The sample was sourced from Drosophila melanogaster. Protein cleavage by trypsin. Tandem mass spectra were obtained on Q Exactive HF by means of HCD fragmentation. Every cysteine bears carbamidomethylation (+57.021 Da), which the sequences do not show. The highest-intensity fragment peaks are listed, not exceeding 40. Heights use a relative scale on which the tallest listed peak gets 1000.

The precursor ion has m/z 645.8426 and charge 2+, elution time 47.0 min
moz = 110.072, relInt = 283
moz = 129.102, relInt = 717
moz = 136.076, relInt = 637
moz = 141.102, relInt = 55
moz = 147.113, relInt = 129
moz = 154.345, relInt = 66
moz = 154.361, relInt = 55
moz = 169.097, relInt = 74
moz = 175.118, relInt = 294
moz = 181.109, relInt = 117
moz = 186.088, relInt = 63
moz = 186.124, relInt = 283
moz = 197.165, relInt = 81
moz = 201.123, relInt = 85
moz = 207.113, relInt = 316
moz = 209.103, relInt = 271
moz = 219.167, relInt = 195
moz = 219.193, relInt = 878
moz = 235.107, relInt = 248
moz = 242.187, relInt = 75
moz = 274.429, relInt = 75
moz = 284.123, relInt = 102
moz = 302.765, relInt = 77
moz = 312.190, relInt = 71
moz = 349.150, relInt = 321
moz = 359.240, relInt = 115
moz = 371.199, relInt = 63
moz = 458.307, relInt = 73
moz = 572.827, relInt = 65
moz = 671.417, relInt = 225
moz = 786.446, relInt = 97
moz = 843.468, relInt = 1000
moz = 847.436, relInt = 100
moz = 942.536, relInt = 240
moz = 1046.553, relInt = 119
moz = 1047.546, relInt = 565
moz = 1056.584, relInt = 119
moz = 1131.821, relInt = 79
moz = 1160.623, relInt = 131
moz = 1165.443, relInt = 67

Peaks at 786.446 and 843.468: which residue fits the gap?
The residue mass of glycine (G) is 57.021, which matches the gap of 57.022.

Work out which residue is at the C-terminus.
Residue: arginine (R).

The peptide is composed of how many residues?
The peptide is 12 residues long.

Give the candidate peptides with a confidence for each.
1. YANVGDNVVAIR, probability 99%

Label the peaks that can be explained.
136.076 -> imm(Y) | 175.118 -> y1+ | 186.088 -> int(AN) | 207.113 -> a2+ | 235.107 -> b2+ | 349.150 -> b3+ | 359.240 -> y3+ | 458.307 -> y4+ | 671.417 -> y6+ | 786.446 -> y7+ | 843.468 -> y8+ | 942.536 -> y9+ | 1056.584 -> y10+

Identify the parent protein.
alpha-glucosidase (Mal-A6, A1Z7F1), residues 520 to 531 (other genes whose proteins hold it: 2).

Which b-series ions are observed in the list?
b2 and b3.

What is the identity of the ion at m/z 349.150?
The signal at m/z 349.150 is annotated b3+: the first 3 residues (YAN), charge 1+.